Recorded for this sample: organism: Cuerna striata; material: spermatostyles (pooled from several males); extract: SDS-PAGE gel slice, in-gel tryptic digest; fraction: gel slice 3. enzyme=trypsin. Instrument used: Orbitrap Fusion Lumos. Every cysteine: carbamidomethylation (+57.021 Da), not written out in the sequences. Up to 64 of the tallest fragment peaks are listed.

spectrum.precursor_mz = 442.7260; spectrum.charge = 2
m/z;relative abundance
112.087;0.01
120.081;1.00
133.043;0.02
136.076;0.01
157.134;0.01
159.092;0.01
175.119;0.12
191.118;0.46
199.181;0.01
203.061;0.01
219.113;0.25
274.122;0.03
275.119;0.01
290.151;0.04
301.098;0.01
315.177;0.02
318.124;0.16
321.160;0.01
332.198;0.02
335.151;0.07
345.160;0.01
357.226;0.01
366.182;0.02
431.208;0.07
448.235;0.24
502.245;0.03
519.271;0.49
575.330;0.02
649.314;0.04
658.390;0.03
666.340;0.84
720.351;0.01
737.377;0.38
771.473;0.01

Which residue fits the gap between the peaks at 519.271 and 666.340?
The gap equals 147.069 and corresponds to phenylalanine (F), which has a residue mass of 147.068.

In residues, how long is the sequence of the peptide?
7 residues long.

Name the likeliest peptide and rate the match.
1. FAFALCR (0.99)

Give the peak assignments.
imm R-NH3: 112.087
imm F: 120.081
imm C(cam): 133.043
y1: 175.119
a2: 191.118
b2: 219.113
internal LC: 274.122
internal AFA: 290.151
y2-NH3: 318.124
internal FAL: 332.198
y2: 335.151
internal ALC: 345.160
b3: 366.182
y3-NH3: 431.208
y3: 448.235
y4-NH3: 502.245
y4: 519.271
y5-NH3: 649.314
y5: 666.340
y6-NH3: 720.351
y6: 737.377

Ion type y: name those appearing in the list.
y1, y2, y3, y4, y5 and y6.

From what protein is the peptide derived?
Malate dehydrogenase (g.17591, A0A1B6F1E5, Cuerna arida), residues 262 to 268.

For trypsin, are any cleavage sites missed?
There are none.